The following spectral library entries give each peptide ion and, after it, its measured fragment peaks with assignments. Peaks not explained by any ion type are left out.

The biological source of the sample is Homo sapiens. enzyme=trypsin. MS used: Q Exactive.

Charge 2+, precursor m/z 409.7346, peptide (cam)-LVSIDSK
130.087 <1960> [y1-NH3]
143.118 <10000> [a1]
201.123 <3206> [internal SI]
203.067 <243> [internal DS]
229.118 <826> [internal ID]
234.145 <3391> [y2]
242.184 <3364> [a2]
270.182 <227> [b2]
316.150 <453> [internal SID]
349.172 <1250> [y3]
462.255 <311> [y4]
549.288 <2386> [y5]
648.357 <787> [y6]
ID confidence: 0.90